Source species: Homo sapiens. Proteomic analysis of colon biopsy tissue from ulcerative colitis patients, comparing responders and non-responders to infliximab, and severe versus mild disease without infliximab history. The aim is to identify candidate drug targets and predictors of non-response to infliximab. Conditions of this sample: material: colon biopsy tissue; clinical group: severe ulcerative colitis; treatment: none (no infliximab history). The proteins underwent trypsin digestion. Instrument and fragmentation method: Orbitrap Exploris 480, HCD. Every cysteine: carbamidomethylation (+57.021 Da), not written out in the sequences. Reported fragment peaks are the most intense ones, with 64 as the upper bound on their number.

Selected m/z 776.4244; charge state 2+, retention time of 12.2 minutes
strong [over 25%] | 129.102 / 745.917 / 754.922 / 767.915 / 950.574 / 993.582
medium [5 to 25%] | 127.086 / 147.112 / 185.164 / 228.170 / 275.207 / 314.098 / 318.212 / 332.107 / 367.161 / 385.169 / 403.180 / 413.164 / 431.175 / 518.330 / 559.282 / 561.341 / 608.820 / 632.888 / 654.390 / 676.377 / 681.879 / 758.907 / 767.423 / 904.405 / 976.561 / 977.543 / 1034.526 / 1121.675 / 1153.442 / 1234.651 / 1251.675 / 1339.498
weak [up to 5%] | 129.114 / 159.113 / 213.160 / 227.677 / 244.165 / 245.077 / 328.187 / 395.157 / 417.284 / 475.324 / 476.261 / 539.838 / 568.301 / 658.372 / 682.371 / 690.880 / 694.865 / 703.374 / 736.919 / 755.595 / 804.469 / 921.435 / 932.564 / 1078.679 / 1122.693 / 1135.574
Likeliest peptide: EDSVKPGAHLTVK[Carbamyl]K
Confidence: 0.90
Modified residues: carbamylation on K13 | Elemental formula: C67H114N20O22 | Matched intensity: 52% | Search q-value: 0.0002 | Measured neutral mass: 1550.834 Da | Residues the ladder does not order: E1-D2, P6-H9
Annotated peaks: 129.102 -> y1-H2O, 147.112 -> y1, 228.170 -> internal VK, 245.077 -> b2, 314.098 -> b3-H2O, 318.212 -> y2, 332.107 -> b3, 403.180 -> a4, 413.164 -> b4-H2O, 417.284 -> y3, 431.175 -> b4, 476.261 -> internal PGAHL, 518.330 -> y4, 561.341 -> y10^2+, 608.820 -> b12-H2O^2+, 654.390 -> y12^2+, 694.865 -> b13-NH3^2+, 703.374 -> b13^2+, 767.423 -> p-H2O^2+, 767.915 -> p-NH3^2+, 904.405 -> b9-NH3, 921.435 -> b9, 976.561 -> y9-NH3, 993.582 -> y9, 1034.526 -> b10, 1121.675 -> y10, 1135.574 -> b11, 1234.651 -> b12